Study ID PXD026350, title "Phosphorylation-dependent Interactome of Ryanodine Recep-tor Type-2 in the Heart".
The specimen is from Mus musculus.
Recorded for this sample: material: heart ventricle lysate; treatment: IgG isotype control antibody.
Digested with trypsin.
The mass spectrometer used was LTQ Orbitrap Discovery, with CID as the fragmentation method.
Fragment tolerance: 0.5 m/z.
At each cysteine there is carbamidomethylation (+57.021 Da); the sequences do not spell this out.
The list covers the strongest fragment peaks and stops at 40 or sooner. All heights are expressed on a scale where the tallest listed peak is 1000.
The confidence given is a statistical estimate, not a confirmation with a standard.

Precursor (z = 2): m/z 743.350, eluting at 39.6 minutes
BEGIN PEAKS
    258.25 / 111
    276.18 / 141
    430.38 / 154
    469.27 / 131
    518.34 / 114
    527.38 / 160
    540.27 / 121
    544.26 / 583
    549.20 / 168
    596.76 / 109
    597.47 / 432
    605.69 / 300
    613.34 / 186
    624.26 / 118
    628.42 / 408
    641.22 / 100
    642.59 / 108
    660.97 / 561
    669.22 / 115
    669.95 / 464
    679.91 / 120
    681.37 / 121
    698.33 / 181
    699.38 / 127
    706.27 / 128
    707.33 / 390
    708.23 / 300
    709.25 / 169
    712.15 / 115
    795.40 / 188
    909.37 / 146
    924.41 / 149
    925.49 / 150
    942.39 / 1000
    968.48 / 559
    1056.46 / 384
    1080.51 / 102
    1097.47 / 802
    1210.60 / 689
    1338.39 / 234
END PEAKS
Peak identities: 276.18 -> y2 +QE | 518.34 -> y4 +EL | 942.39 -> y8 | 1056.46 -> y9 +N | 430.38 -> b4 | 544.26 -> b5 +N | 641.22 -> b6 +P | 968.48 -> b9 +TPE | 1097.47 -> b10 +E | 1210.60 -> b11 +L | 924.41 -> y8-18 | 925.49 -> y8-17 | 527.38 -> b5-17 | 624.26 -> b6-17 | 1080.51 -> b10-17 | 613.34 -> a6
Leading candidate: MLGQNPTPEELQE (confidence 99%)
Mods: none
Elemental formula: C62H100N16O24S
Monoisotopic mass: 1484.6817 Da
Bonds covered: 6 of 12
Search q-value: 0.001
Measured neutral mass: 1484.685 Da
Residues whose order the peaks leave open: M1-Q4, T7-E9, Q12-E13